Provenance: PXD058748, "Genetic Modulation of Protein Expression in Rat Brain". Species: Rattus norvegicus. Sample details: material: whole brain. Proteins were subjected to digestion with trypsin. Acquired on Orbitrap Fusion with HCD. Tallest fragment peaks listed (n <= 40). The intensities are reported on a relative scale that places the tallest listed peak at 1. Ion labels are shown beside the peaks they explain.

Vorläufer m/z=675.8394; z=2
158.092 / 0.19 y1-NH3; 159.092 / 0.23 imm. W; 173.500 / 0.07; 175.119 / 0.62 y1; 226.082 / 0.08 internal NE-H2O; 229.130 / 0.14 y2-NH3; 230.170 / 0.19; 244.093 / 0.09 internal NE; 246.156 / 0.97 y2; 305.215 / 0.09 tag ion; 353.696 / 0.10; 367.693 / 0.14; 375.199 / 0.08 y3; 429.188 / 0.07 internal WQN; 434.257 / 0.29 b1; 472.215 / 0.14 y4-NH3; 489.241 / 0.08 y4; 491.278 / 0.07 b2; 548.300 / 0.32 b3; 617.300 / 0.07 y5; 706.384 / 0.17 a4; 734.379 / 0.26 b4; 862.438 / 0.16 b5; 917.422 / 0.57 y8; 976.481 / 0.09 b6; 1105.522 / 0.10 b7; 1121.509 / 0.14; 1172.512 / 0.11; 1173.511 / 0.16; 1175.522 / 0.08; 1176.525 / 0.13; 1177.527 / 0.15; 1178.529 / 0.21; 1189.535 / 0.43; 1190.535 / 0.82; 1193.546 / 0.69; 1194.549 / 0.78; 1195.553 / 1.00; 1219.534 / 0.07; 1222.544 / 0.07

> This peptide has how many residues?
Residue count: 9.

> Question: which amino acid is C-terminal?
R, arginine.

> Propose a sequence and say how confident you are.
(tmtpro)-EGGWQNEAR
Est. probability: 99%

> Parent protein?
SH3 and multiple ankyrin repeat domains protein 1 (Shank1, Q9WV48), residues 1247 to 1255.